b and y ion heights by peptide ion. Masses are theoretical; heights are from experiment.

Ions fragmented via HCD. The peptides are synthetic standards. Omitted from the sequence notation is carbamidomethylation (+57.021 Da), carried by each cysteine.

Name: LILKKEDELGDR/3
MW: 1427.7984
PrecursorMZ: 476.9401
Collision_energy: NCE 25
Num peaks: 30
175.119 58 y1
227.175 212 b2
230.629 9 y4++
290.146 6 y2
295.151 1 y5++
298.728 1 b5++
340.259 10 b3
347.167 129 y3
352.664 2 y6++
363.250 9 b6++
417.185 2 y7++
420.763 79 b7++
460.251 85 y4
468.354 2 b4
481.233 99 y8++
485.284 25 b8++
541.826 19 b9++
545.280 170 y9++
589.294 62 y5
596.449 3 b5
601.822 999 y10++
627.851 27 b11++
658.364 156 y11++
704.321 20 y6
725.492 3 b6
833.364 28 y7
840.519 3 b7
961.458 46 y8
969.562 6 b8
1089.553 2 y9

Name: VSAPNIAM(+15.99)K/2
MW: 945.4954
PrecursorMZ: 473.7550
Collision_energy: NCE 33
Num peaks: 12
147.113 104 y1
187.108 293 b2
258.145 13 b3
294.148 301 y2
345.186 937 y6++
365.185 409 y3
380.705 75 y7++
478.269 209 y4
592.312 310 y5
689.365 999 y6
760.402 289 y7
847.434 419 y8

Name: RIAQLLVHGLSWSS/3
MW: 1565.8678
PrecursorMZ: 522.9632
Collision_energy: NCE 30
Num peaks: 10
106.050 820 y1
193.082 339 y2
466.295 211 b8++
469.288 144 b4
494.806 746 b9++
551.348 525 b10++
594.864 999 b11++
687.904 209 b12++
731.420 186 b13++
794.525 287 b7

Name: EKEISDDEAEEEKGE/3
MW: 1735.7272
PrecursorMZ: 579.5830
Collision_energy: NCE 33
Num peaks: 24
148.060 174 y1
205.082 175 y2
258.145 307 b2
296.135 12 y5++
333.177 999 y3
360.656 38 y6++
387.187 374 b3
396.175 77 y7++
409.182 48 b7++
462.219 727 y4
473.704 57 b8++
500.271 168 b4
509.222 25 b9++
587.304 77 b5
591.262 944 y5
720.305 906 y6
791.342 507 y7
795.344 9 b14++
817.357 394 b7
920.384 47 y8
946.400 328 b8
1017.437 124 b9
1035.411 14 y9
1146.480 32 b10